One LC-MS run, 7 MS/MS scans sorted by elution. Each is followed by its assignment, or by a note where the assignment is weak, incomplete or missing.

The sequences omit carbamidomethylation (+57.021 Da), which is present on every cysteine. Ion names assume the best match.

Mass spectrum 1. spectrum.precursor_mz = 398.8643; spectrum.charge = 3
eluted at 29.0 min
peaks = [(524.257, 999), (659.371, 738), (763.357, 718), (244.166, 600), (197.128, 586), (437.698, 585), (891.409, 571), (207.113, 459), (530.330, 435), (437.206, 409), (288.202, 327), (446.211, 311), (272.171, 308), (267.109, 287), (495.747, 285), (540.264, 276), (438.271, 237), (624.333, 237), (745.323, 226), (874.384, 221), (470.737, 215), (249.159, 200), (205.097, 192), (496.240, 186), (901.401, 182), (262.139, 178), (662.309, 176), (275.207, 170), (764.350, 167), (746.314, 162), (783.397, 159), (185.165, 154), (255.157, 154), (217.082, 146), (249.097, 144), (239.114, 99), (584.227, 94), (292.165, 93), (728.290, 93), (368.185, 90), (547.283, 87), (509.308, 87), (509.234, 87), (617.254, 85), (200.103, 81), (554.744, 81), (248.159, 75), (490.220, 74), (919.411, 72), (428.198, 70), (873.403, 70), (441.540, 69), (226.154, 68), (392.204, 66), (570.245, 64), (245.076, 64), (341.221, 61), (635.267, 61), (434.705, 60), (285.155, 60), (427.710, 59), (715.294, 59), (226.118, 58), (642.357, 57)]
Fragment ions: 262.14 -> y(2) +DK; 547.28 -> y(4) +RQ(+0.98); 662.31 -> y(5) +D; 763.36 -> y(6) +T; 891.41 -> y(7) +Q; 446.21 -> y(7)^2; 495.75 -> y(8)^2 +V; 524.26 -> y(9)^2 +G; 205.10 -> b(2) +FG; 873.40 -> y(7)-18; 874.38 -> y(7)-17; 437.21 -> y(7)-18^2; 437.70 -> y(7)-17^2; 285.16 -> int. GVQ
Peptide candidates: {"FGVQTDRQ(+0.98)DK": "99%"}
Share of listed intensity explained: 36%; Cleavages seen: 7 of 9; Protein: Src substrate cortactin (CTTN, Q14247); Organism: Homo sapiens; Precursor neutral mass: 1193.571 Da

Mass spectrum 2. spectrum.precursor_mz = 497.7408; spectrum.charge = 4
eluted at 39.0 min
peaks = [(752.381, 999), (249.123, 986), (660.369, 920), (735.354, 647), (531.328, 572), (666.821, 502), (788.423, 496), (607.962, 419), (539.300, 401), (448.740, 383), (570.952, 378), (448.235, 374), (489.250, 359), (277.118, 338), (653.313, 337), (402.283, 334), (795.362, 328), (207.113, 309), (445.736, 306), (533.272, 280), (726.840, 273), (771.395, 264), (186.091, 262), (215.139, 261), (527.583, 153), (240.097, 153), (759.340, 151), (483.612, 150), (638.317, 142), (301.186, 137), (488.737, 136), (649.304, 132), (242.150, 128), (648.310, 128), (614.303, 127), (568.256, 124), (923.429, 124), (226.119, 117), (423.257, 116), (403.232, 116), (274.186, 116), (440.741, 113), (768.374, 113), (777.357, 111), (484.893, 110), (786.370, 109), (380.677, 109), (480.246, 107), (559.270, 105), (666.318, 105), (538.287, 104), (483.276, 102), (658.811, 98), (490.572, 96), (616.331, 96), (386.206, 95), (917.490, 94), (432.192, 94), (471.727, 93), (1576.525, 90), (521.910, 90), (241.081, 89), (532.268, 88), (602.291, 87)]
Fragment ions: 402.28 -> y(3) +VRK; 531.33 -> y(4) +E; 660.37 -> y(5) +E; 788.42 -> y(6) +Q; 638.32 -> y(10)^2; 666.82 -> y(11)^2 +G; 735.35 -> y(12)^2 +H; 490.57 -> y(12)^3; 614.30 -> y(15)^3 +ELQ(+0.98); 277.12 -> b(2) +FE; 771.40 -> y(6)-17; 386.21 -> y(6)-17^2; 726.84 -> y(12)-17^2; 249.12 -> a(2)
Peptide candidates: {"FELQ(+0.98)HGTEEQQEEVRK": "60%", "FELQHGTEEQQEEVRK via the M+1 peak": "35%"}
Protein: Pre-mRNA-processing factor 6 (PRPF6, O94906); Organism: Homo sapiens; Precursor neutral mass: 1986.934 Da

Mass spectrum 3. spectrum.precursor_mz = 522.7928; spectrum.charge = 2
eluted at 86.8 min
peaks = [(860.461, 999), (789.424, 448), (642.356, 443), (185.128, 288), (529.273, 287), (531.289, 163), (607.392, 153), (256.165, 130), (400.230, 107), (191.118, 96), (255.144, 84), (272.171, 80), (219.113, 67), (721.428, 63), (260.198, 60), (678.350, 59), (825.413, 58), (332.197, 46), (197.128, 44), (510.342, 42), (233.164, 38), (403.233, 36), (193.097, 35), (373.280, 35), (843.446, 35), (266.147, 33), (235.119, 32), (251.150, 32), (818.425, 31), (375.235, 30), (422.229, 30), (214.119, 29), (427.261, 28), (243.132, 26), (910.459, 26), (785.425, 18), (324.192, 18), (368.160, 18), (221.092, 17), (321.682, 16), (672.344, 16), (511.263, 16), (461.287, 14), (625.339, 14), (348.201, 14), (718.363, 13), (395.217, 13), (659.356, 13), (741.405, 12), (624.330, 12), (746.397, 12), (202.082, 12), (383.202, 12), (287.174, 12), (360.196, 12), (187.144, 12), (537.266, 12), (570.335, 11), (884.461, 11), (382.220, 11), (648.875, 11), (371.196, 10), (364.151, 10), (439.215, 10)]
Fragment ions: 272.17 -> y(2) +PR; 400.23 -> y(3) +Q; 529.27 -> y(4) +Q(+0.98); 642.36 -> y(5) +L; 321.68 -> y(5)^2; 789.42 -> y(6) +F; 395.22 -> y(6)^2; 860.46 -> y(7) +A; 185.13 -> b(2) +AI; 256.17 -> b(3) +A; 403.23 -> b(4) +F; 255.14 -> y(2)-17; 382.22 -> y(3)-18; 383.20 -> y(3)-17; 511.26 -> y(4)-18; 191.12 -> int. AF-28; 219.11 -> int. AF; 243.13 -> int. LQ(+0.98); 332.20 -> int. IAF
Peptide candidates: {"AIAFLQ(+0.98)QPR": "99%"}
Share of listed intensity explained: 70%; Cleavages seen: 6 of 8; Protein: Trifunctional purine biosynthetic protein adenosine-3 (GART, P22102); Organism: Homo sapiens; Precursor neutral mass: 1043.571 Da

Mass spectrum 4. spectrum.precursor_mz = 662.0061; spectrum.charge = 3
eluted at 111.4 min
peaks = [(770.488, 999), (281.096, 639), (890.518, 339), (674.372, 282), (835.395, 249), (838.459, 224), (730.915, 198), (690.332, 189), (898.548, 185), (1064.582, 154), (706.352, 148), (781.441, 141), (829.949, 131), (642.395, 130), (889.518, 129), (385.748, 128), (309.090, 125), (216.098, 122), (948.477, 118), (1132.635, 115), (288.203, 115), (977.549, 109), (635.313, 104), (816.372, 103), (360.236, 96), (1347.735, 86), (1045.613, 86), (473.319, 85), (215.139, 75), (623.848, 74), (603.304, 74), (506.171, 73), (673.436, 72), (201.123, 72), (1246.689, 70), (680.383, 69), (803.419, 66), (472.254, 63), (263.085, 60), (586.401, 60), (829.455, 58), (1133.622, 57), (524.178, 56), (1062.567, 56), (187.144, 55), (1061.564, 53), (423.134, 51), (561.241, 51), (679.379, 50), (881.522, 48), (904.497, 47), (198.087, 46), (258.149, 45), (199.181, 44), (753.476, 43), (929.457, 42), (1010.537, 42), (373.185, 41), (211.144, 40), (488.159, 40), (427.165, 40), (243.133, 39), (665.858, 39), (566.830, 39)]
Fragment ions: 360.24 -> y(3) +GRK; 473.32 -> y(4) +L; 586.40 -> y(5) +L; 673.44 -> y(6) +S; 770.49 -> y(7) +P; 385.75 -> y(7)^2; 898.55 -> y(8) +Q; 1045.61 -> y(9) +F; 566.83 -> y(10)^2 +S; 1246.69 -> y(11) +N; 623.85 -> y(11)^2; 1347.74 -> y(12) +T; 674.37 -> y(12)^2; 730.92 -> y(13)^2 +L; 781.44 -> y(14)^2 +T; 423.13 -> b(3) +CFN(+0.98); 524.18 -> b(4) +T; 881.52 -> y(8)-17; 665.86 -> y(12)-17^2; 829.95 -> y(15)-18^2; 506.17 -> b(4)-18; 187.14 -> int. TL-28; 198.09 -> int. TN-18; 201.12 -> int. SL; 215.14 -> int. TL; 216.10 -> int. TN; 373.19 -> int. FQP
Peptide candidates: {"CFN(+0.98)TLTNSFQPSLLGRK": "98%"}
Share of listed intensity explained: 46%; Cleavages seen: 12 of 16; Protein: Double-stranded RNA-specific adenosine deaminase (ADAR, P55265); Organism: Homo sapiens; Precursor neutral mass: 1982.996 Da

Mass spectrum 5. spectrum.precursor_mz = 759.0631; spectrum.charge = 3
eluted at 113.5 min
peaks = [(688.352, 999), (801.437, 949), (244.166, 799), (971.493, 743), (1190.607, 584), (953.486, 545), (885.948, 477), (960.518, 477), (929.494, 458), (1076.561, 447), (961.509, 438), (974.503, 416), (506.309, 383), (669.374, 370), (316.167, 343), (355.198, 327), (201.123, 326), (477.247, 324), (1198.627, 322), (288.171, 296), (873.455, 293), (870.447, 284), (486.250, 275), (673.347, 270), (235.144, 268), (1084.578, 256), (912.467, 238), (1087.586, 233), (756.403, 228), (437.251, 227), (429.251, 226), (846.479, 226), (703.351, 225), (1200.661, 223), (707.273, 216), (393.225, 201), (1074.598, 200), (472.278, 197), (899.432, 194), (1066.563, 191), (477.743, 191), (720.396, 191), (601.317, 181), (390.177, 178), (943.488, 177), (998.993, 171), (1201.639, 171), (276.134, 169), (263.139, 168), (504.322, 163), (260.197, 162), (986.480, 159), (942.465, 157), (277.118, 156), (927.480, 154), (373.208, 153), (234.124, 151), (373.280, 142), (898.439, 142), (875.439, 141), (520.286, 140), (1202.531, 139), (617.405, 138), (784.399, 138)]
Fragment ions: 244.17 -> y(2) +PK; 373.21 -> y(3) +E; 472.28 -> y(4) +V; 601.32 -> y(5) +E; 688.35 -> y(6) +S; 801.44 -> y(7) +I; 929.49 -> y(8) +Q; 1076.56 -> y(9) +F; 1190.61 -> y(10) +N; 1066.56 -> y(18)^2; 393.23 -> b(4); 506.31 -> b(5) +L; 669.37 -> b(6) +Y; 756.40 -> b(7) +S; 870.45 -> b(8) +N; 971.49 -> b(9) +T; 486.25 -> b(9)^2; 1084.58 -> b(10) +L; 1198.63 -> b(11) +N; 673.35 -> b(12)^2 +F; 355.20 -> y(3)-18; 912.47 -> y(8)-17; 953.49 -> b(9)-18; 477.25 -> b(9)-18^2; 477.74 -> b(9)-17^2; 201.12 -> int. IS; 276.13 -> int. FQ; 390.18 -> int. NFQ
Peptide candidates: {"AALHLYSNTLNFQISEVEPK via the M+1 peak": "90%"}
Share of listed intensity explained: 57%; Cleavages seen: 16 of 19; Protein: N-alpha-acetyltransferase 10 (NAA10, P41227); Organism: Homo sapiens; Precursor neutral mass: 2274.167 Da (M+1 peak)

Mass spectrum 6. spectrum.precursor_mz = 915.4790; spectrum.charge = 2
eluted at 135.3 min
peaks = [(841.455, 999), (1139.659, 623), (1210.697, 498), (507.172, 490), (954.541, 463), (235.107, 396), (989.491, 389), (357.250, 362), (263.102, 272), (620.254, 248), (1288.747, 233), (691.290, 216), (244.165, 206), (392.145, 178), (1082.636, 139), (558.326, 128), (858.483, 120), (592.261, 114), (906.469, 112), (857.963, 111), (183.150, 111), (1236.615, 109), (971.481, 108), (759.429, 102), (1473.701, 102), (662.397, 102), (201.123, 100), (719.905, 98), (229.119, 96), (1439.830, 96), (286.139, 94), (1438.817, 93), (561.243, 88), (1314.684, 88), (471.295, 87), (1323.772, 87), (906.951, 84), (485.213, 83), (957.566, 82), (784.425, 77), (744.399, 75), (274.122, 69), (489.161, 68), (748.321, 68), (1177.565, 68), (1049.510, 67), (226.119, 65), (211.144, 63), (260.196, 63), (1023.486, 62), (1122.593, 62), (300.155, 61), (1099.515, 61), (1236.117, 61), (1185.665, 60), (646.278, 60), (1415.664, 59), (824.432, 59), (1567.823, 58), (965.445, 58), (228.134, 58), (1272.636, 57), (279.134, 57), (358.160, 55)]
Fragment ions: 260.20 -> y(2) +LK; 357.25 -> y(3) +P; 471.30 -> y(4) +N; 558.33 -> y(5) +S; 744.40 -> y(6) +W; 841.46 -> y(7) +P; 954.54 -> y(8) +L; 1082.64 -> y(9) +K; 1139.66 -> y(10) +G; 1210.70 -> y(11) +A; 1323.77 -> y(12) +L; 662.40 -> y(12)^2; 1438.82 -> y(13) +D; 719.91 -> y(13)^2; 784.43 -> y(14)^2 +E; 857.96 -> y(15)^2 +F; 263.10 -> b(2) +DF; 392.15 -> b(3) +E; 507.17 -> b(4) +D; 620.25 -> b(5) +L; 691.29 -> b(6) +A; 748.32 -> b(7) +G; 989.49 -> b(9) +KL; 1272.64 -> b(11) +PW; 1473.70 -> b(13) +SN; 824.43 -> y(7)-17; 489.16 -> b(4)-18; 971.48 -> b(9)-18; 235.11 -> a(2); 592.26 -> a(5); 906.47 -> precursor-18^2; 906.95 -> precursor-17^2; 183.15 -> int. LP-28; 201.12 -> int. DL-28; 211.14 -> int. LP; 229.12 -> int. DL; 300.16 -> int. DLA; 358.16 -> int. EDL; 485.21 -> int. PWSN; 1439.83 -> y(13) 13C
Peptide candidates: {"DFEDLAGKLPWSNPLK": "99%"}
Share of listed intensity explained: 79%; Cleavages seen: 14 of 15; Protein: tRNA (guanine(6)-N(2))-methyltransferase THUMP3 (THUMPD3, Q9BV44); Organism: Homo sapiens; Precursor neutral mass: 1828.943 Da

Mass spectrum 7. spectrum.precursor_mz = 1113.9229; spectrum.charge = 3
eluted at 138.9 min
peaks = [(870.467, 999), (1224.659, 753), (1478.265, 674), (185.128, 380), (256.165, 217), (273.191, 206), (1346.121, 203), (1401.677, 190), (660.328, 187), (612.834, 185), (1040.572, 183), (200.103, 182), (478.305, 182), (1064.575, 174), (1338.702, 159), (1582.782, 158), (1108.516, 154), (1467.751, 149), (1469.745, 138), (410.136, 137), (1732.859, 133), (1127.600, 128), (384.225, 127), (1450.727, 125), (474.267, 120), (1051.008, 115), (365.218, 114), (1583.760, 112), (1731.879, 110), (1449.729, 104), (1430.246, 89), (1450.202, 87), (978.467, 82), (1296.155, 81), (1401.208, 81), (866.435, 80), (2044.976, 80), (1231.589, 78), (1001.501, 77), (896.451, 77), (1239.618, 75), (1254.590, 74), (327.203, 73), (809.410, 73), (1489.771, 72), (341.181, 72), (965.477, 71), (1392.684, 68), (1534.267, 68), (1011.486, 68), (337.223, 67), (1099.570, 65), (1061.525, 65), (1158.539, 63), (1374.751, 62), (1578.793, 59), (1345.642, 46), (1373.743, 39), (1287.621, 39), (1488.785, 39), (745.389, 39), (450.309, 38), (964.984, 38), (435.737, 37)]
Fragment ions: 474.27 -> y(4); 660.33 -> y(6) +GE; 870.47 -> y(8) +PI; 435.74 -> y(8)^2; 1040.57 -> y(10) +GL; 1127.60 -> y(11) +S; 1224.66 -> y(12) +P; 612.83 -> y(12)^2; 1338.70 -> y(13) +N; 1467.75 -> y(14) +E; 1582.78 -> y(15) +D; 965.48 -> y(18)^2 +SFI; 1239.62 -> y(23)^2; 1296.16 -> y(24)^2 +L; 1478.27 -> y(28)^2; 185.13 -> b(2) +AI; 256.17 -> b(3) +A; 384.23 -> b(4) +Q; 1449.73 -> y(14)-18; 1450.73 -> y(14)-17; 1469.75 -> y(28)-17^2; 200.10 -> int. AQ; 365.22 -> int. PGPI; 478.31 -> int. PGPIL
Peptide candidates: {"AIAQPGPILPSHLNSFIDENPSGLPIGEALDR via the M+1 peak": "90%"}
Share of listed intensity explained: 61%; Cleavages seen: 15 of 31; Protein: Probable helicase with zinc finger domain (HELZ, P42694); Organism: Homo sapiens; Precursor neutral mass: 3338.747 Da (M+1 peak)

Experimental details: organism=Homo sapiens. enzyme=trypsin. Fragment ions were generated by HCD.